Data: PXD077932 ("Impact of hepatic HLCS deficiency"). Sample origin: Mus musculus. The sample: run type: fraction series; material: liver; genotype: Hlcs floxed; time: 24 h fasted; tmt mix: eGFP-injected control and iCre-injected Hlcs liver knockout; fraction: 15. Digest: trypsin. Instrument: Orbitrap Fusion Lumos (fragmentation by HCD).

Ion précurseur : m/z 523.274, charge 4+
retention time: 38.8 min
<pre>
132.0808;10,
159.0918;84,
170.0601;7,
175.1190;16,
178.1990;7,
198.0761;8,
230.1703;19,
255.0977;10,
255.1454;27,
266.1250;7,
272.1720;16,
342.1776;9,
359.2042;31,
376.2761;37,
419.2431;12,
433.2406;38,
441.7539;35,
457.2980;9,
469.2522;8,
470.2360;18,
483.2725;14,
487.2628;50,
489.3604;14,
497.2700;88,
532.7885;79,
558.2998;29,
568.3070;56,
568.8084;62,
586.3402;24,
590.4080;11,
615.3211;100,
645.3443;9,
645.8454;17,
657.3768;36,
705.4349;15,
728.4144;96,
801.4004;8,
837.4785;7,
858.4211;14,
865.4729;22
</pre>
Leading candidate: [+229.1629]-GAVEAAHQAAPGWGAQSPR
How sure: 0.99
PTMs: a TMT 6/10/11-plex tag on the N-terminus
Chemical formula: C88[13C]4H141N28[15N]O27
Theoretical neutral mass: 2089.0656 Da
Bonds covered: 16 of 18
Protein: Aldehyde dehydrogenase family 16 member A1 (Aldh16a1, Q571I9)
Location: 568-586
Protein's organism: Mus musculus
Order not fixed by the main ion series: G1-V3
Ions assigned: y1+ (175.1190); y2+ (272.1720); y3+ (359.2042); y4+ (487.2628); y5+ (558.2998); y6+ (615.3211); y7+ (801.4004); y8+ (858.4211); b3+ (457.2980); b4+ (586.3402); b5+ (657.3768); b6+ (728.4144); b7+ (865.4729); b7++ (433.2406); b8++ (497.2700); b9++ (532.7885); b10++ (568.3070); b12++ (645.3443); y2-NH3+ (255.1454); y3-NH3+ (342.1776); y4-H2O+ (469.2522); y4-NH3+ (470.2360); a7+ (837.4785); HQ internal (266.1250); W immonium (159.0918); tag ion (230.1703); b10++ 13C (568.8084)